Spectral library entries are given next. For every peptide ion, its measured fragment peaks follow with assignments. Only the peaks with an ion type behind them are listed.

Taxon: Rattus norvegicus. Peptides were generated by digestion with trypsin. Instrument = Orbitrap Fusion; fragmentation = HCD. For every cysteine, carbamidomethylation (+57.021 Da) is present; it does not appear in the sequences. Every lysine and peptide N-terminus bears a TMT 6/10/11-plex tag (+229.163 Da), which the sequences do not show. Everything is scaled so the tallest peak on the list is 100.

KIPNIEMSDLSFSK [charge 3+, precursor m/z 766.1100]
120.081 8 Imm-F
184.108 3 internal PN-CO
201.123 5 internal LS
212.103 17 internal PN
230.170 99 cleaved tag
294.218 39 b1^2
325.187 9 internal IPN
334.107 6 internal MSD
350.760 32 b2^2
376.276 24 y1
399.286 4 b3^2
454.229 4 internal PNIE
456.308 100 b4^2
463.308 36 y2
512.850 22 b5^2
559.433 13 a1
568.858 3 b6-NH3^2
577.371 52 b6^2
587.428 56 b1
610.376 23 y3
642.891 10 b7^2
672.517 12 a2
679.396 3 y4-H2O
686.408 4 b8^2
697.408 27 y4
700.511 20 b2
734.917 3 b9-H2O^2
735.409 4 b9-NH3^2
743.920 23 b9^2
800.464 3 b10^2
810.491 13 y5
911.609 15 b4
925.517 6 y6
996.695 3 a5
1012.550 9 y7
1024.690 3 b5
1143.590 5 y8
1153.738 4 b6
1272.632 4 y9
1486.832 3 b9
How sure: near certain

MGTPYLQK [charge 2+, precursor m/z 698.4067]
136.076 5 Imm-Y
230.170 100 cleaved tag
233.128 10 internal PY-CO
261.123 9 internal PY
333.216 14 a1
361.211 15 b1
374.208 4 internal PYL
376.276 25 y1
390.238 2 a2
418.233 21 b2
475.254 11 internal TPYL
486.324 2 y2-H2O
487.308 5 y2-NH3
491.285 25 a3
501.270 4 b3-H2O
502.266 3 internal PYLQ
504.335 19 y2
519.280 30 b3
598.324 2 b4-H2O
617.419 18 y3
689.401 2 parent-H2O^2
751.401 16 a5
779.396 14 b5
780.483 5 y4
860.508 1 y5-NH3
864.485 4 a6
877.535 28 y5
892.481 8 b6
978.581 3 y6
992.544 2 a7
1020.538 5 b7
1035.604 7 y7
How sure: near certain

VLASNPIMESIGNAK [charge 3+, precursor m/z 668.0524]
183.149 12 internal PI-CO
184.072 2 internal SN-H2O
202.082 1 internal SN
211.144 2 internal PI
230.170 20 cleaved tag
233.095 1 internal ME-CO
261.090 5 internal ME
301.244 2 a1
329.239 7 b1
330.112 5 internal MES-H2O
348.123 2 internal MES
357.721 2 y5-NH3^2
376.276 18 y1
430.287 1 y2-NH3
442.323 11 b2
447.313 11 y2
513.360 15 b3
544.329 1 y3-NH3
561.356 10 y3
572.397 1 a4
582.382 8 b4-H2O
600.392 14 b4
601.351 5 y4-NH3
618.378 43 y4
686.440 8 a5
696.424 10 b5-H2O
714.435 100 b5
731.461 6 y5
801.467 1 y6-NH3
811.487 4 b6
818.493 5 y6
896.575 3 a7
907.544 1 b7-NH3
924.571 10 b7
930.515 1 y7-NH3
947.535 3 y7
1055.612 1 b8
1061.551 1 y8-NH3
1078.576 5 y8
1253.675 2 b10-H2O
How sure: near certain

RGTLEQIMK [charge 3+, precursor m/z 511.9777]
230.170 64 cleaved tag
272.674 6 b3^2
329.216 6 b4^2
376.276 67 y1
386.271 4 b1
393.738 47 b5^2
426.267 4 b2-NH3
449.255 4 b6-NH3^2
457.767 51 b6^2
505.974 5 parent-H2O^3
506.303 9 parent-NH3^3
506.637 13 parent-NH3^3 isotope
507.317 100 y2
514.309 9 b7^2
527.314 26 b3-NH3
620.401 31 y3
629.430 6 a4
640.398 19 b4-NH3
657.424 7 b4
731.433 13 y4-NH3
748.461 19 y4
758.473 9 a5
769.441 18 b5-NH3
786.468 24 b5
886.530 9 a6
897.499 12 b6-NH3
914.526 21 b6
1010.585 3 b7-NH3
How sure: near certain